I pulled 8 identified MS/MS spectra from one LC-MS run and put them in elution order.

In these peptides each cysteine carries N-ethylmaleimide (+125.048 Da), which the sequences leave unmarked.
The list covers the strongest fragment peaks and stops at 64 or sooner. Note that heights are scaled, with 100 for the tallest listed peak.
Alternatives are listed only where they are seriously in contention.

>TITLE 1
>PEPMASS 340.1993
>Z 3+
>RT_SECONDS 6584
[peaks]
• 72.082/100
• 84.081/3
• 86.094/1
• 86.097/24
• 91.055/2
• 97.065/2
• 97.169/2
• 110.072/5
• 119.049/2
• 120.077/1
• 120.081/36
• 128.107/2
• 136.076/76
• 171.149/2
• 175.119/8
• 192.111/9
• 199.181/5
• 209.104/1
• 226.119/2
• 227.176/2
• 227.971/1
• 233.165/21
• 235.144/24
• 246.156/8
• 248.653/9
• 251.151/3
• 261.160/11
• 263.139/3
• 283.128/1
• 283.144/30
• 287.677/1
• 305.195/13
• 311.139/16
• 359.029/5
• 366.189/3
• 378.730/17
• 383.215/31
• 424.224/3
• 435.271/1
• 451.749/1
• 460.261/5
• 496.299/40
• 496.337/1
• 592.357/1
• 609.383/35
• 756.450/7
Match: VYFLIHAR 0.99
Explained intensity: 95% | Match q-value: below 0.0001 | Order taken from the database: none
Peak identities: Imm-V (72.08) | Imm-L/I (86.10) | Imm-H (110.07) | Imm-F (120.08) | Imm-Y (136.08) | y1 (175.12) | y3++ (192.11) | LI-CO internal (199.18) | HA internal (209.10) | LI internal (227.18) | FL-CO internal (233.17) | a2 (235.14) | y2 (246.16) | y4++ (248.65) | IH internal (251.15) | FL internal (261.16) | b2 (263.14) | YF-CO internal (283.14) | y5++ (305.20) | YF internal (311.14) | y3-NH3 (366.19) | y6++ (378.73) | y3 (383.22) | YFL internal (424.22) | LIHA internal (435.27) | y7-NH3++ (451.75) | y7++ (460.26) | y4 (496.30) | y5-NH3 (592.36) | y5 (609.38) | y6 (756.45)

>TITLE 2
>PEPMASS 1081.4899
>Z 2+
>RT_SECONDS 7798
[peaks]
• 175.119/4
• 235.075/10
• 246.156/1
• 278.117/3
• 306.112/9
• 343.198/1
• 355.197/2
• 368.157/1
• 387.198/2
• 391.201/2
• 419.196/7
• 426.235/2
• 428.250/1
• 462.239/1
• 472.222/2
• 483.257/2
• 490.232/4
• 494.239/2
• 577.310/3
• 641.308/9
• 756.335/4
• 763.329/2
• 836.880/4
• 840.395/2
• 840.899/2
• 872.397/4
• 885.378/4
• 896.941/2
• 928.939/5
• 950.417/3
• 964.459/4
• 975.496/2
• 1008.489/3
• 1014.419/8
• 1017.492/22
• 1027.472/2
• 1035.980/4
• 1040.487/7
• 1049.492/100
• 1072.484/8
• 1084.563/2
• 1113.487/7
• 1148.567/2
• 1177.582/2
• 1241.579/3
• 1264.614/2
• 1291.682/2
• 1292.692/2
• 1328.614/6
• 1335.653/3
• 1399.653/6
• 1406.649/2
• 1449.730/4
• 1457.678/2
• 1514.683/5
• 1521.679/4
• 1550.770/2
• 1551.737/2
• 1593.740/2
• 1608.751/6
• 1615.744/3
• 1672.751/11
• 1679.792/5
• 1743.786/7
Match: M(ox)SALAGTDASKVEEDFTM(ox)AR 0.99
Explained intensity: 84% | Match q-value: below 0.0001 | Order taken from the database: M1-S2, G6-T7, T17-M18
Peak identities: y1 (175.12) | b2 (235.08) | y2 (246.16) | a3 (278.12) | b3 (306.11) | SALA internal (343.20) | b4-CH4SO (355.20) | a4 (391.20) | b4 (419.20) | b5-CH4SO (426.24) | a5 (462.24) | b5-H2O (472.22) | b6-CH4SO (483.26) | b5 (490.23) | y4 (494.24) | y5-CH4SO (577.31) | y5 (641.31) | y6 (756.34) | b8 (763.33) | y15++ (836.88) | y16-CH4SO++ (840.40) | y16-CH4SO++ isotope (840.90) | y16++ (872.40) | y7 (885.38) | y17-CH4SO++ (896.94) | y17++ (928.94) | y8-CH4SO (950.42) | y18++ (964.46) | y8 (1014.42) | b11 (1049.49) | precursor-H2O++ (1072.48) | b12-CH4SO (1084.56) | y9 (1113.49) | b12 (1148.57) | y10-CH4SO (1177.58) | y10 (1241.58) | y11-CH4SO (1264.61) | y11 (1328.61) | y12-CH4SO (1335.65) | y12 (1399.65) | b14 (1406.65) | b15-CH4SO (1457.68) | y13 (1514.68) | b15 (1521.68) | y14-CH4SO (1551.74) | y15-CH4SO (1608.75) | y15 (1672.75) | y16-CH4SO (1679.79) | y16 (1743.79)

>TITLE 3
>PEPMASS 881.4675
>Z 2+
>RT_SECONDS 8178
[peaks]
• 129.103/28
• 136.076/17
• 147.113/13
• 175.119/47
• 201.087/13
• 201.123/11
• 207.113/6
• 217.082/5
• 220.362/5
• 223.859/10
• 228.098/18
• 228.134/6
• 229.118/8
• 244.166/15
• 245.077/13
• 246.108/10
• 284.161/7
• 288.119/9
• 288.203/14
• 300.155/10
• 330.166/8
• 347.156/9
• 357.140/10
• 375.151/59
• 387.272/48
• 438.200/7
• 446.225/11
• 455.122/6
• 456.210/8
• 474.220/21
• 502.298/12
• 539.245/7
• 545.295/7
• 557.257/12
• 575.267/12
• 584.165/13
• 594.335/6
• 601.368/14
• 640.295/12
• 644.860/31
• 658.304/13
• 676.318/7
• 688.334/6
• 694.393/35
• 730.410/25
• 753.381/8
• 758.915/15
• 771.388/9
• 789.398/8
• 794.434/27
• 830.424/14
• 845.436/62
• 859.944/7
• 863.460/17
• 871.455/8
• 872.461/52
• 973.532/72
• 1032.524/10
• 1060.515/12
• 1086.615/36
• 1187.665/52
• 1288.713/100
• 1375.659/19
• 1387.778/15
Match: SSAEVTTLKDEVDVLR 0.99
Explained intensity: 81% | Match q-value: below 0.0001 | Order taken from the database: none
Peak identities: y1 (175.12) | AE internal (201.09) | VT internal (201.12) | DE-CO internal (217.08) | b3-H2O (228.10) | EV internal (229.12) | DE internal (245.08) | b3 (246.11) | SAE internal (288.12) | y2 (288.20) | AEV internal (300.16) | EVT internal (330.17) | a4 (347.16) | b4-H2O (357.14) | b4 (375.15) | y3 (387.27) | a5 (446.23) | b5-H2O (456.21) | b5 (474.22) | y4 (502.30) | b6-H2O (557.26) | b6 (575.27) | y10++ (594.34) | y5 (601.37) | y11++ (644.86) | b7-H2O (658.30) | b7 (676.32) | b13++ (688.33) | y12++ (694.39) | y6 (730.41) | y13++ (758.92) | b8-H2O (771.39) | b8 (789.40) | y14++ (794.43) | y7 (845.44) | precursor-H2O++ (872.46) | y8 (973.53) | b10 (1032.52) | y9 (1086.62) | y10 (1187.67) | y11 (1288.71) | b13 (1375.66) | y12 (1387.78)

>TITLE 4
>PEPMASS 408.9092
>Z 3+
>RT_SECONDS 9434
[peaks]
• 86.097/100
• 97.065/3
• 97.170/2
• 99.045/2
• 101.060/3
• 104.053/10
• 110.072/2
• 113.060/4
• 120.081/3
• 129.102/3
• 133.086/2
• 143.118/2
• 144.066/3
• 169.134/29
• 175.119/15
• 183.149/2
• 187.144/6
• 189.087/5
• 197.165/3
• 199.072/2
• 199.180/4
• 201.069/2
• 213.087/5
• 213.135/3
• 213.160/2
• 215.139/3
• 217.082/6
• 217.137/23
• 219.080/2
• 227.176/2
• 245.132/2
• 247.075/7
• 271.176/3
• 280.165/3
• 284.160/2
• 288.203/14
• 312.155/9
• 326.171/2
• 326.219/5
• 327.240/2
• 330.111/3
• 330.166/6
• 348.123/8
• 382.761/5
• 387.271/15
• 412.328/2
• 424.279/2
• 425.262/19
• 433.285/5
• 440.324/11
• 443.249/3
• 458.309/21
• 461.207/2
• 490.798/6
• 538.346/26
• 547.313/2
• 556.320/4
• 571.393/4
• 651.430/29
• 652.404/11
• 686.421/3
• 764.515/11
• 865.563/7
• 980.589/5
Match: IMDTLLIHLR 0.99
Explained intensity: 72% | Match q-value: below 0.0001 | Order taken from the database: none
Peak identities: Imm-L/I (86.10) | Imm-M (104.05) | Imm-H (110.07) | y1 (175.12) | TL-CO internal (187.14) | DT-CO internal (189.09) | DT-H2O internal (199.07) | LL-CO internal (199.18) | y3++ (213.14) | TL internal (215.14) | DT internal (217.08) | a2 (217.14) | MD-CO internal (219.08) | LL internal (227.18) | b2 (245.13) | MD internal (247.08) | y2-NH3 (271.18) | y2 (288.20) | DTL-H2O internal (312.16) | y5++ (326.22) | MDT-H2O internal (330.11) | DTL internal (330.17) | MDT internal (348.12) | y6++ (382.76) | y7-H2O++ (424.28) | y3 (425.26) | y7++ (433.29) | DTLL internal (443.25) | b4 (461.21) | y8++ (490.80) | y4 (538.35) | y9-H2O++ (547.31) | y9++ (556.32) | y5 (651.43) | y6 (764.52) | y7 (865.56) | y8 (980.59)

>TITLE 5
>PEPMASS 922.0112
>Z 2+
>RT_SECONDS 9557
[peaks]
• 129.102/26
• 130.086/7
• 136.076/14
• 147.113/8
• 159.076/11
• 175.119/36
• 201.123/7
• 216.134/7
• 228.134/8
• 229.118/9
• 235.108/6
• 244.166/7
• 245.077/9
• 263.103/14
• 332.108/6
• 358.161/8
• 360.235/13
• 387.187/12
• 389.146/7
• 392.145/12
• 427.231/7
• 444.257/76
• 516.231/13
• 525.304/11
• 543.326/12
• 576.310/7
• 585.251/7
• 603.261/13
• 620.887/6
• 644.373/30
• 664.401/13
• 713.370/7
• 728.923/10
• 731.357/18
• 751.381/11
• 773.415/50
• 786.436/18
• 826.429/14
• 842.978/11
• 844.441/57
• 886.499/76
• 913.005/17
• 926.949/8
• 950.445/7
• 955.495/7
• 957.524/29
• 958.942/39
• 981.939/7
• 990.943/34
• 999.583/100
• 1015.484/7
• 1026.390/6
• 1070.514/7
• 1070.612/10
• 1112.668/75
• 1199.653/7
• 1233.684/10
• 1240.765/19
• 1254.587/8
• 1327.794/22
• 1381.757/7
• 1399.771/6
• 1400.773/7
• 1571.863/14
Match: SAIDESKIILETVPATR 0.99
Explained intensity: 75% | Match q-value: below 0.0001 | Order taken from the database: S1-A2, P14-T16
Peak identities: b2 (159.08) | y1 (175.12) | TV internal (201.12) | SK internal (216.13) | ID internal (229.12) | a3 (244.17) | DE internal (245.08) | DES internal (332.11) | IDE internal (358.16) | b4 (387.19) | y4-NH3 (427.23) | y4 (444.26) | b5 (516.23) | y5 (543.33) | b6-H2O (585.25) | b6 (603.26) | y11++ (620.89) | y6 (644.37) | y12++ (664.40) | y13++ (728.92) | b7 (731.36) | y7 (773.42) | y14++ (786.44) | b8-H2O (826.43) | y15++ (842.98) | b8 (844.44) | y8 (886.50) | precursor-H2O++ (913.01) | b9 (957.52) | y9 (999.58) | b10 (1070.61) | y10 (1112.67) | b11 (1199.65) | y11 (1240.77) | y12 (1327.79) | b13-H2O (1381.76) | b13 (1399.77) | b13 isotope (1400.77) | y14 (1571.86)

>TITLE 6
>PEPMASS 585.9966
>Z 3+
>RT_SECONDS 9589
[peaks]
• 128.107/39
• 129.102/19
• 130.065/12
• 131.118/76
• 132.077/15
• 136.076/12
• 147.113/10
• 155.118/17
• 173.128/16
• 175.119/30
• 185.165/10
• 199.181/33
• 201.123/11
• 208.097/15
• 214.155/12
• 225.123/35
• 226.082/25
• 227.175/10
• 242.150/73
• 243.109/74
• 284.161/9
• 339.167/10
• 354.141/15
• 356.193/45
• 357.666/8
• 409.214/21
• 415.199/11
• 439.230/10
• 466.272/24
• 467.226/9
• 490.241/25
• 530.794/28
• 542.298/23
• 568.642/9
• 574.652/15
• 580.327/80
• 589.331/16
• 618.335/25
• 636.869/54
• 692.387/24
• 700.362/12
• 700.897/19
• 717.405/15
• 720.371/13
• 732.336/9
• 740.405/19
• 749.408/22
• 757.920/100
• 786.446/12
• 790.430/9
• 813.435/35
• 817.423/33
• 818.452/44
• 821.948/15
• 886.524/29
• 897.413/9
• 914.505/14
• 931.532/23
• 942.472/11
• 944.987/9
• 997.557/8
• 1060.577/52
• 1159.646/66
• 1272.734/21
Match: LQNQIVELTVKWER 0.99
Explained intensity: 63% | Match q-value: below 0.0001 | Order taken from the database: W12-E13
Peak identities: TV-CO internal (173.13) | y1 (175.12) | TV internal (201.12) | a2 (214.16) | b2-NH3 (225.12) | b2 (242.15) | QN internal (243.11) | b3-NH3 (339.17) | b3 (356.19) | y7++ (466.27) | b4-NH3 (467.23) | y3 (490.24) | y8++ (530.79) | y9++ (580.33) | y4 (618.34) | y10++ (636.87) | y11-NH3++ (692.39) | y11++ (700.90) | y5 (717.41) | y12-NH3++ (749.41) | y12++ (757.92) | y13-NH3++ (813.44) | y6 (818.45) | y13++ (821.95) | y7-NH3 (914.51) | y7 (931.53) | y8 (1060.58) | y9 (1159.65) | y10 (1272.73)

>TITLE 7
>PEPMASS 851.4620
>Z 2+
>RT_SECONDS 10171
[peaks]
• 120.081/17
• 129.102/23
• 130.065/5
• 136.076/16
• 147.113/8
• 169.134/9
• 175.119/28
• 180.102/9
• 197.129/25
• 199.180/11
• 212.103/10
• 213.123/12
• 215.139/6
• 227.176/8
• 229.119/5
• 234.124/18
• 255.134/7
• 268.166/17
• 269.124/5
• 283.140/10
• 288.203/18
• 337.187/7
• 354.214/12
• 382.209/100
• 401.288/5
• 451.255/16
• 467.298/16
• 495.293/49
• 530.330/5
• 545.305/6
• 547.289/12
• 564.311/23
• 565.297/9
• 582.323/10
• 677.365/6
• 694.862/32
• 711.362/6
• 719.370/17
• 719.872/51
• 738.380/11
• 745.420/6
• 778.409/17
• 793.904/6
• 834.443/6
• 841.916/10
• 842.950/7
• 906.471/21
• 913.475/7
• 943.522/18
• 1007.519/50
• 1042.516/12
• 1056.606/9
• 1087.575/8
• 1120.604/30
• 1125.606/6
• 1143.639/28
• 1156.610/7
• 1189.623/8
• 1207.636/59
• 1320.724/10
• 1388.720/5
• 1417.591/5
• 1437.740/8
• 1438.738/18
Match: IISPGFGDGLSISPSVR 0.90
Explained intensity: 14% | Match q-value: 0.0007 | Order taken from the database: P4-F6, G7-L10, S11-I12, S13-V16
Peak identities: Imm-F (120.08) | y1 (175.12) | a2 (199.18) | b2 (227.18) | y5 (545.31) | y14++ (694.86) | y15++ (738.38) | y7 (745.42) | precursor-NH3++ (842.95) | y11 (1087.58) | y14 (1388.72)

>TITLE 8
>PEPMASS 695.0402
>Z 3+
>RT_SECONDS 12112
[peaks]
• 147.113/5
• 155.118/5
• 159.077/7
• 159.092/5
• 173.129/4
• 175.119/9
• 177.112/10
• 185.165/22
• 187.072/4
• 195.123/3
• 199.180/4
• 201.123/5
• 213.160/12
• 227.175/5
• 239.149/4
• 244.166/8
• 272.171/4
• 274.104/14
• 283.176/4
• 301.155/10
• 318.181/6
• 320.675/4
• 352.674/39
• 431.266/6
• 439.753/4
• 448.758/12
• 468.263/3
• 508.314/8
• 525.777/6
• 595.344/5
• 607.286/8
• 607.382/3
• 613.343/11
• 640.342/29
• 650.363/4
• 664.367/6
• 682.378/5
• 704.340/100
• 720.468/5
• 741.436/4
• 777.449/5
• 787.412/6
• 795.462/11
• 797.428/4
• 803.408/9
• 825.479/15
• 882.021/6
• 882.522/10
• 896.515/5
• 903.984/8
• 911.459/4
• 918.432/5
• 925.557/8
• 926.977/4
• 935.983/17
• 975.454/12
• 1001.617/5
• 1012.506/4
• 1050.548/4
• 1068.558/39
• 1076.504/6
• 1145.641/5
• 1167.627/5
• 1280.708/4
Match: VLPPSLLSSLTGDVPSM(ox)TPR 0.99
Explained intensity: 59% | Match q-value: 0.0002 | Order taken from the database: V1-L2, P3-L6, S8-L10, S16-T18
Peak identities: TG internal (159.08) | SL-CO internal (173.13) | y1 (175.12) | a2 (185.17) | LL-CO internal (199.18) | SL internal (201.12) | b2 (213.16) | LL internal (227.18) | y2 (272.17) | TGD internal (274.10) | y6-CH4SO++ (320.68) | y6++ (352.67) | PPSLL internal (508.31) | PPSLLS internal (595.34) | y5 (607.29) | b6 (607.38) | y6-CH4SO (640.34) | y6 (704.34) | b7 (720.47) | y7 (803.41) | y18-CH4SO++ (903.98) | y9-CH4SO (911.46) | y8 (918.43) | y18-H2O++ (926.98) | y18++ (935.98) | y9 (975.45) | y10-CH4SO (1012.51) | y10 (1076.50) | b13 (1280.71)

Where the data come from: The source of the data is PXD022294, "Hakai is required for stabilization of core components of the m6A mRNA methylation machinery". Taxonomy: Drosophila melanogaster. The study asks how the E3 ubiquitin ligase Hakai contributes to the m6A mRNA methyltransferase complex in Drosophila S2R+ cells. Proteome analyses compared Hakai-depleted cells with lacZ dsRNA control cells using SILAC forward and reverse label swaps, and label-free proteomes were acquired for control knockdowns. The protein sample was treated with trypsin for digestion. Data were collected with HCD fragmentation on Q Exactive Plus.